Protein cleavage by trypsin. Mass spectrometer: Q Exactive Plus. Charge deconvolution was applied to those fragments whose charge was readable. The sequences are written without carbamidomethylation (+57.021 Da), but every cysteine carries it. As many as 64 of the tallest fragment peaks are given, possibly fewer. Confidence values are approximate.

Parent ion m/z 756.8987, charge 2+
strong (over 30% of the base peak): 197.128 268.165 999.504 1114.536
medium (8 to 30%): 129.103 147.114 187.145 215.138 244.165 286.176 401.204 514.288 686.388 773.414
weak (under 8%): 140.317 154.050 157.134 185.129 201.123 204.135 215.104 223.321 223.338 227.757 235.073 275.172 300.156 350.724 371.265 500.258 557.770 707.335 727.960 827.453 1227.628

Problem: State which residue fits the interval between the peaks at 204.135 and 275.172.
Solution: Taking the difference yields 71.037, in agreement with alanine (A), residue mass 71.037.

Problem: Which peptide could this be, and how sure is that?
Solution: LTALDPESPNSLAGK
Estimated confidence: 99%

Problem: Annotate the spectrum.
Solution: 147.114 is y1 | 204.135 is y2 | 275.172 is y3 | 686.388 is y7 | 773.414 is y8 | 999.504 is y10 | 500.258 is y10++ | 1114.536 is y11 | 557.770 is y11++ | 1227.628 is y12 | 215.138 is b2 | 286.176 is b3 | 514.288 is b5 | 129.103 is y1-H2O | 197.128 is b2-H2O | 268.165 is b3-H2O | 187.145 is a2 | 157.134 is internal AL-CO | 185.129 is internal AL | 201.123 is internal SL | 300.156 is internal ALD | 401.204 is internal TALD

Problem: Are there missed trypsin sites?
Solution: Zero missed sites.